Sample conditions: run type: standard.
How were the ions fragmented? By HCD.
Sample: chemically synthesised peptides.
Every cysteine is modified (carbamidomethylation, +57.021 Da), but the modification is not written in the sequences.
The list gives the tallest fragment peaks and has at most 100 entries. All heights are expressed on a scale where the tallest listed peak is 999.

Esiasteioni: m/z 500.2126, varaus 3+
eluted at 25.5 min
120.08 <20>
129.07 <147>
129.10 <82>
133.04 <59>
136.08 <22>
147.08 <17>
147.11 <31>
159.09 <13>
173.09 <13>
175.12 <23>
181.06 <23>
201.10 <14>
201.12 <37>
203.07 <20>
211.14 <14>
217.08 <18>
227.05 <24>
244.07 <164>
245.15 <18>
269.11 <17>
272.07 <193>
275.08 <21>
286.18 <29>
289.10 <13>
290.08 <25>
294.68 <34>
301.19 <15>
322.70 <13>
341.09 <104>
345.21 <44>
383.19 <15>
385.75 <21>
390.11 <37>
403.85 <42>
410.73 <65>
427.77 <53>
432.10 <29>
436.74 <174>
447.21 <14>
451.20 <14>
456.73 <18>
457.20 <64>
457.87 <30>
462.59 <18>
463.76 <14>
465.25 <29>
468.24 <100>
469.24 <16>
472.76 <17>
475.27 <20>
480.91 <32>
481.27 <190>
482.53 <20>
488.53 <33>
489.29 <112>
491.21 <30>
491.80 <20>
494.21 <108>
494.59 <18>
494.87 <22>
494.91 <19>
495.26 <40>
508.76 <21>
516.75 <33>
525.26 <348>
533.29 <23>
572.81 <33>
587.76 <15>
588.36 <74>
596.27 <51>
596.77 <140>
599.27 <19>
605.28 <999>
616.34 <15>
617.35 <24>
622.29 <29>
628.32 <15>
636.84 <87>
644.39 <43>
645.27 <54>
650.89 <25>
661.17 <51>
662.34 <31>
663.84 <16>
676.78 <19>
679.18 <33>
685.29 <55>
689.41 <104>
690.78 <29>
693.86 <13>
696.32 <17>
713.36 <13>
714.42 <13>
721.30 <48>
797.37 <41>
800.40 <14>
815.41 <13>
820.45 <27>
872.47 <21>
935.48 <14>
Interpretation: ECCNDMTVWRK
Confidence: 99%
Runners-up: none close
Calculated mass: 1497.6163 Da
Mass error: -0.2 ppm
Explained intensity: 56%
Bonds covered: 9 of 10
Precursor neutral mass: 1497.616 Da
Order taken from the database: W9-R10
Explained peaks: 129.10 is y1-18 | 133.04 is imm. C(cam) | 147.11 is y1 | 159.09 is imm. W | 201.12 is int. TV | 245.15 is y3^2 | 272.07 is b2-18 | 275.08 is int. CN | 290.08 is b2 | 294.68 is y4^2 | 345.21 is y5^2 | 390.11 is int. CND | 403.85 is y9^3 | 410.73 is y6^2 | 432.10 is b3-18 | 468.24 is y7^2 | 489.29 is y3 | 494.21 is p-18^3 | 516.75 is y8-17^2 | 525.26 is y8^2 | 588.36 is y4 | 596.27 is y9-18^2 | 596.77 is y9-17^2 | 605.28 is y9^2 | 661.17 is b5-18 | 676.78 is y10-17^2 | 679.18 is b5 | 685.29 is y10^2 | 689.41 is y5 | 820.45 is y6 | 935.48 is y7